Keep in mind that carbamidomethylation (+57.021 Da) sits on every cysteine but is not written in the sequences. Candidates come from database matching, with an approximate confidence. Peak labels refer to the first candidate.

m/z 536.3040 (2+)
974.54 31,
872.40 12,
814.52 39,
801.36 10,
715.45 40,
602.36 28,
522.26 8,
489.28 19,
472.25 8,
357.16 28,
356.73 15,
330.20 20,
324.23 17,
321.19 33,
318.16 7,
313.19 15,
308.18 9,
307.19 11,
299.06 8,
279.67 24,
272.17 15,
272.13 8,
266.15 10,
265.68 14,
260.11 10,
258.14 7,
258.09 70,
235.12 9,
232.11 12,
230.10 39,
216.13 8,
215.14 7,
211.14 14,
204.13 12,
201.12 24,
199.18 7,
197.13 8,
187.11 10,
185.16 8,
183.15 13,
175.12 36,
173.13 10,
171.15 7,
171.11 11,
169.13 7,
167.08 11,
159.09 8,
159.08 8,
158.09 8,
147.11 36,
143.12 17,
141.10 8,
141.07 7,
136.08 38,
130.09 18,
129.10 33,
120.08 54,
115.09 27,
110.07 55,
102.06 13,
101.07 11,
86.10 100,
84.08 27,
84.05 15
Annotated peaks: 86.10 L/I immonium, 258.09 b2, 715.45 y6, 230.10 a2, 814.52 y7, 175.12 y1, 974.54 y8, 357.16 b3, 602.36 y5, 489.28 y4, 158.09 y1-NH3, 272.13 y2-NH3, 472.25 y4-NH3
Assignment: PCVIISLNR - very high, 99%
Precursor error: +2.6 ppm | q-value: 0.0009 | Protein: Sodium/potassium-transporting ATPase subunit beta-1 (nkb-1, Q93235) | Neutral mass: 1070.593 Da | Stretches of unproven order: S6-N8

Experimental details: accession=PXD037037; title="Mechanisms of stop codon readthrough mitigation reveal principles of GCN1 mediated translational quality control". Organisms in this study: Caenorhabditis elegans and Homo sapiens. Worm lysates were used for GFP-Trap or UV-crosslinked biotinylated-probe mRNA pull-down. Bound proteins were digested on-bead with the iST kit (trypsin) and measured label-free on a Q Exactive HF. Digest: trypsin. These are HCD spectra acquired on Q Exactive HF.